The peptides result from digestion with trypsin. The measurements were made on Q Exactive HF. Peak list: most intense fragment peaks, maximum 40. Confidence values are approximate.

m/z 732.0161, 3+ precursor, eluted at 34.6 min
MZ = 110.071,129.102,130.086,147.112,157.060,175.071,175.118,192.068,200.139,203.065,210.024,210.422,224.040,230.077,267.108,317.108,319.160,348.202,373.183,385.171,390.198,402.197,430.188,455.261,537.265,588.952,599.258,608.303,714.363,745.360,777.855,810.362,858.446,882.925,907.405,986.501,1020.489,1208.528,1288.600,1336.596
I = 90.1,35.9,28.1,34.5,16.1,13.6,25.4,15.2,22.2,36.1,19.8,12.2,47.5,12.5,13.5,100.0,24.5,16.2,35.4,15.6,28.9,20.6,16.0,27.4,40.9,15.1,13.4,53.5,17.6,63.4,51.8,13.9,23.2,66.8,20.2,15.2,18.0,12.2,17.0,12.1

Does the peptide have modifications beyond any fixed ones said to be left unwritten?
No modification to report.

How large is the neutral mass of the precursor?
The value is 2193.026 Da, the product of (m/z − 1.00728) and 3.

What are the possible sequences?
1. SDNLPLHENGMQIHAFAGDK | 0.99

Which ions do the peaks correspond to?
b3	317.108
immonium H	110.071
y16 2+	882.925
y7	745.360
y6	608.303
y14 2+	777.855
y5	537.265
b2	203.065
y1-H2O	129.102
y7 2+	373.183
y1	147.112
y4	390.198
y1-NH3	130.086
y3	319.160
y8	858.446
a4	402.197
y12	1288.600
internal-PLH	348.202
b4	430.188
y9	986.501
a2	175.071
internal-HE	267.108
internal-DN	230.077
b11	1208.528
b12	1336.596

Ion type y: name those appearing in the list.
y1, y3, y4, y5, y6, y7, y8, y9, y12, y14 and y16.

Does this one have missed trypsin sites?
Missed sites: 0.

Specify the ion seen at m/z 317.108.
The peak at m/z 317.108 is the ion b3, which here means the first 3 residues (SDN), charge 1+.

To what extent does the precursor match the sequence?
We calculate m/z 732.0164, so the error is -0.4 ppm.